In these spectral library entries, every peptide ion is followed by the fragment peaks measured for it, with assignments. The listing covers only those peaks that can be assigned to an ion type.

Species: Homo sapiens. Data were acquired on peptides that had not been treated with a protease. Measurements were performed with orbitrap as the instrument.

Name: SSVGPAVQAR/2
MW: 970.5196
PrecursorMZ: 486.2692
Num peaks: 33
70.066 11 immonium P
72.082 45 immonium V
84.045 2 immonium Q-17
101.071 1 immonium Q
127.087 3 int(GP-28)
129.103 10 int(VG-28)
141.103 2 int(PA-28)
147.077 6 a2
155.082 4 int(GP)
157.061 2 b2-18
157.097 3 int(VG)
159.113 3 int(SV-28)
169.098 3 int(PA)
175.072 12 b2
175.120 7 y1
187.108 4 int(SV)
226.119 3 int(GPA)
228.135 2 int(VQ)
244.130 2 int(SVG)
246.154 2 y2
256.130 15 b3-18
274.139 2 b3
313.151 3 b4-18
325.189 2 int(VGPA)
331.163 4 b4
374.215 7 y3
473.284 12 y4
544.321 17 y5
641.374 91 y6
681.372 2 y7-17
698.396 100 y7
797.462 9 y8
971.526 17 p
Certainty: 99%

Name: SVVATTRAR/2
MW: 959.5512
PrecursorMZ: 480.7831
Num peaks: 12
72.082 3 immonium V
159.113 7 a2
175.120 2 y1
187.108 6 b2
286.176 2 b3
587.326 2 y5-17
604.351 1 y5
658.367 4 y6-17
675.390 3 y6
757.432 4 y7-17
774.454 9 y7
960.559 100 p
Certainty: 99%